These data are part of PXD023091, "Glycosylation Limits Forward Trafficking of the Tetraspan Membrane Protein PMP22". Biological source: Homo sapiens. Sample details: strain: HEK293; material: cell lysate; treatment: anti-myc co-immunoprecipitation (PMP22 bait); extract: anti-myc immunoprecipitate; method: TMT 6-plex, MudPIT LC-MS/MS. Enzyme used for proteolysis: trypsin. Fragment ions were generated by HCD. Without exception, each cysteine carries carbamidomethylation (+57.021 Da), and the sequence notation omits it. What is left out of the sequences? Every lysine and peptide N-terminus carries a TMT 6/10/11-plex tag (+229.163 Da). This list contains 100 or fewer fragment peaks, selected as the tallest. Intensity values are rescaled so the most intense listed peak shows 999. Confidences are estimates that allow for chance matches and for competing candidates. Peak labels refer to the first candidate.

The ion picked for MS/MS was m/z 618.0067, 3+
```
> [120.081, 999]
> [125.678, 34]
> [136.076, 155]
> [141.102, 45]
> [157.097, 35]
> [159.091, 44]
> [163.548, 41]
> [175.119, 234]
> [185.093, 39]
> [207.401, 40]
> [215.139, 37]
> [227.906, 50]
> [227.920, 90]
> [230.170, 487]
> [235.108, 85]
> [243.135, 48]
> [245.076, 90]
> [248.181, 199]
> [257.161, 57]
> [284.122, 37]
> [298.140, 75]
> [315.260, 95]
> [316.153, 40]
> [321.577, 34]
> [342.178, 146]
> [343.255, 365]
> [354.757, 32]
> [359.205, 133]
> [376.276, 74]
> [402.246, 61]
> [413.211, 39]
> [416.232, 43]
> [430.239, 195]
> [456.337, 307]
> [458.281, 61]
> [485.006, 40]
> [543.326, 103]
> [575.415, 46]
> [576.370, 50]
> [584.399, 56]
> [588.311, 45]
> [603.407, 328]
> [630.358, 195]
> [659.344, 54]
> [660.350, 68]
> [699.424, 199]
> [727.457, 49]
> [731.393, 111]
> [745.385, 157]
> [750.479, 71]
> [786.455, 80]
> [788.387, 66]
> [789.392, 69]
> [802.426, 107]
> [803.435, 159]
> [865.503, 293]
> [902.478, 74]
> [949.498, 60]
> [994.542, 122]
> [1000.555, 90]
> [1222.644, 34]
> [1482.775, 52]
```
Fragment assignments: y1 +R at 175.12, y3 +PS at 359.21, y4 +A at 430.24, y5 +L at 543.33, y6 +S at 630.36, y7 +D at 745.39, b1 +I at 343.26, b2 +I at 456.34, b3 +F at 603.41, b4 +F at 750.48, b5 +D at 865.50, b6 +E at 994.54, y3-NH3 at 342.18, y4-NH3 at 413.21, a1 at 315.26, a3 at 575.42, internal PS-CO at 157.10, internal PS at 185.09, internal EL-CO at 215.14, internal EL at 243.14, internal DE at 245.08, internal LDS-H2O at 298.14, internal LDS at 316.15, immonium F at 120.08, tag ion at 230.17
Shortlist:
1) IIFFDELDSLAPSR	99%
Mass error: +0.1 ppm
Intensity explained: 64%
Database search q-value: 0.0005
Protein: Peroxisomal ATPase PEX6 (PEX6, Q13608)
Position in protein: 799-812